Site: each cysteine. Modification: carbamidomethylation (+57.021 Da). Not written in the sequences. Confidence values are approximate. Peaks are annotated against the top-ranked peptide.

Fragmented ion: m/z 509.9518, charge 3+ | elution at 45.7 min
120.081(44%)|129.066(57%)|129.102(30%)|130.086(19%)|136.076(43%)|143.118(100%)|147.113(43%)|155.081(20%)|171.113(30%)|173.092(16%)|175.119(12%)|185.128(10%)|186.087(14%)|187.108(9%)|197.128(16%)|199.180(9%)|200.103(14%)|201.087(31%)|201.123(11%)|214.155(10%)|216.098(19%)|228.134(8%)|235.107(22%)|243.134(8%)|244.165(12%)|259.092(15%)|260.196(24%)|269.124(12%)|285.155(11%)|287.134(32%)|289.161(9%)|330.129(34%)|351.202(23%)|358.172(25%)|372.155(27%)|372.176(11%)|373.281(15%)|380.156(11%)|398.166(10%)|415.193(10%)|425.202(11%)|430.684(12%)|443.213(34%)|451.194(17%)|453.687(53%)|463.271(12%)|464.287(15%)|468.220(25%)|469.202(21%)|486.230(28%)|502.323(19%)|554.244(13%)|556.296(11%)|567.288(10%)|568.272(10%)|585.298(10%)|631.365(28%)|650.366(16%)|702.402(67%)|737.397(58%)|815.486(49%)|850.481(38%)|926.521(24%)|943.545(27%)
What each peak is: b(2)+ 129.066, y(1)-H2O+ 129.102, y(1)-NH3+ 130.086, y(1)+ 147.113, b(3)+ 200.103, y(2)+ 260.196, ATN-H2O internal 269.124, NAV internal 285.155, ATN internal 287.134, AEE internal 330.129, AATN internal 358.172, EEL internal 372.176, y(3)+ 373.281, b(5)-NH3+ 398.166, b(5)+ 415.193, IAEE internal 443.213, y(8)-H2O++ 463.271, b(6)-H2O+ 468.220, b(6)-NH3+ 469.202, b(6)+ 486.230, y(4)+ 502.323, b(7)-H2O+ 567.288, b(7)-NH3+ 568.272, b(7)+ 585.298, y(5)+ 631.365, y(6)+ 702.402, y(7)+ 815.486, y(8)-NH3+ 926.521, y(8)+ 943.545
Putative IDs:
  GAATNAVQIAEELIK	99%
Formula: C66H114N18O23
Monoisotopic mass: 1526.8304 Da
Share of listed intensity explained: 48%
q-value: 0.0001
From protein: Aspartate-semialdehyde dehydrogenase (asd, A3DE16)
Species: Acetivibrio thermocellus
Apparently also in the isolation window: GIISWLGFK, 2+, precursor 510.80. Ions: b(2)+ 171.113, y(3)+ 351.202, y(4)+ 464.287, y(5)+ 650.366, y(6)+ 737.397, y(7)+ 850.481

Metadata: Sample details: organism: SEM1b microbial consortium (Ruminiclostridium thermocellum, Coprothermobacter proteolyticus, Methanothermobacter thermautotrophicus and others); material: cells from culture; medium: spruce cellulose medium; time: 13 h. Digested with trypsin. Measured on Q Exactive (HCD).